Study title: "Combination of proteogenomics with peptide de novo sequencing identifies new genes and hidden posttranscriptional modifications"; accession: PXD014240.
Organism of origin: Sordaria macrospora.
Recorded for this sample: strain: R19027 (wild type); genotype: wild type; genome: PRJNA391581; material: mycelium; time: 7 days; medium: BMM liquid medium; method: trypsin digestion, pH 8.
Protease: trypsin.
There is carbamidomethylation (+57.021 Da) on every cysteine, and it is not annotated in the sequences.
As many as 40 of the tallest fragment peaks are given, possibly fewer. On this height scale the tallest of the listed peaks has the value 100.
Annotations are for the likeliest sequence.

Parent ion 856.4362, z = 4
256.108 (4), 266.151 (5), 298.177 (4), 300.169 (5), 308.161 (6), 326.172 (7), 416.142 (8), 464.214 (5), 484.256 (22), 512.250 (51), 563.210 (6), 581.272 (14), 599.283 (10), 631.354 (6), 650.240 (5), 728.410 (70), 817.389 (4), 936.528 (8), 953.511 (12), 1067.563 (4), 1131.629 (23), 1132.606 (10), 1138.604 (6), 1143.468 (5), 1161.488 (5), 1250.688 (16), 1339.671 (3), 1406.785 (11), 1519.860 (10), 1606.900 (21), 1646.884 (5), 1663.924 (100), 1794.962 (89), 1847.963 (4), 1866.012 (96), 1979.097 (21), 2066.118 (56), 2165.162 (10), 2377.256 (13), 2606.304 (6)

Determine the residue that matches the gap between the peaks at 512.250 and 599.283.
The gap is 87.033, which matches serine (S), residue mass 87.032.

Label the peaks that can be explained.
[(631.354, "y(6)"), (728.410, "y(7) +P"), (953.511, "y(9) +PQ"), (1250.688, "y(12) +PLS"), (1406.785, "y(13) +R"), (1519.860, "y(14) +L"), (1606.900, "y(15) +S"), (1663.924, "y(16) +G"), (1794.962, "y(17) +M"), (1866.012, "y(18) +A"), (1979.097, "y(19) +I"), (2066.118, "y(20) +S"), (2165.162, "y(21) +V"), (1131.629, "y(22) 2+ +P"), (2377.256, "y(23) +D"), (2606.304, "y(25) +DN"), (326.172, "b(3) +(pyro)-QTL"), (512.250, "b(4) +W"), (599.283, "b(5) +S"), (817.389, "b(7) +FA"), (1161.488, "b(10) +DND"), (1646.884, "y(16)-NH3"), (308.161, "b(3)-H2O"), (581.272, "b(5)-H2O"), (1143.468, "b(10)-H2O"), (1339.671, "b(25)-NH3 2+"), (298.177, "a(3)"), (484.256, "a(4)"), (300.169, "internal LW"), (416.142, "internal ADND")]

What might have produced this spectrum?
(pyro)-QTLWSFADNDPVSIAMGSLRPLSPQPSAAVQR
Probability correct: 99%

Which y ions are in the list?
y6, y7, y9, y12, y13, y14, y15, y16, y17, y18, y19, y20, y21, y22, y23 and y25.

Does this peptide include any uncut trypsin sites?
No, none.